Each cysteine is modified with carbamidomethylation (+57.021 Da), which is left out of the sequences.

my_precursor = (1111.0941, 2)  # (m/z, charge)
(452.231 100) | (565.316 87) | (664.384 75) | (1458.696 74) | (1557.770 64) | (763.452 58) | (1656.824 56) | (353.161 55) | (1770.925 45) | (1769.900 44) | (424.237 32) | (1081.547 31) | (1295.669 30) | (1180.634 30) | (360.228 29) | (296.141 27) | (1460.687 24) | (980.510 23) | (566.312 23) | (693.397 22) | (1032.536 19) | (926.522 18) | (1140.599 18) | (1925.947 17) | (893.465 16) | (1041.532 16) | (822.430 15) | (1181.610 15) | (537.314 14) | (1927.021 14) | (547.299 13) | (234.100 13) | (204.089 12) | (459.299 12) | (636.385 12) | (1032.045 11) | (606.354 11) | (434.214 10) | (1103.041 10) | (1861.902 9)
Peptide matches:
  GTHGVIVVYDVTSAESFVNVK, confident, 99%
Theoretical neutral mass: 2220.1426 Da
Mass error: +13.9 ppm
Matched intensity: 81%
Backbone bonds with an ion: 17 of 20
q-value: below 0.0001
Residues the ladder does not order: G1-T2, N19-K21
Labelled peaks:
(452.231 100) b5 | (565.316 87) b6 | (664.384 75) b7 | (1458.696 74) y13 | (1557.770 64) y14 | (763.452 58) b8 | (1656.824 56) y15 | (353.161 55) b4 | (1770.925 45) n/a | (1769.900 44) y16 | (424.237 32) n/a | (1081.547 31) y10 | (1295.669 30) y12 | (1180.634 30) y11 | (360.228 29) y3 | (296.141 27) b3 | (1460.687 24) n/a | (980.510 23) y9 | (566.312 23) n/a | (693.397 22) y6 | (1032.536 19) n/a | (926.522 18) b9 | (1140.599 18) b11 | (1925.947 17) n/a | (893.465 16) y8 | (1041.532 16) b10 | (822.430 15) y7 | (1181.610 15) n/a | (537.314 14) a6 | (1927.021 14) n/a | (547.299 13) b6-H2O | (234.100 13) n/a | (204.089 12) n/a | (459.299 12) y4 | (636.385 12) a7 | (1032.045 11) y19 2+ | (606.354 11) y5 | (434.214 10) b5-H2O | (1103.041 10) n/a | (1861.902 9) b18

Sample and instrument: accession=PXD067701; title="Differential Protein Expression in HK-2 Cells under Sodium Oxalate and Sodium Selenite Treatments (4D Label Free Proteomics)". Source organism: Homo sapiens. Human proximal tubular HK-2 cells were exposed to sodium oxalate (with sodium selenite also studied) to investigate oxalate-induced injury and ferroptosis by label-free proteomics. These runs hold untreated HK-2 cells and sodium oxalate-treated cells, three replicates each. Sample details: strain: HK-2; material: cells. Proteins were cut into peptides with trypsin. MS instrument: Q Exactive | fragmentation: HCD.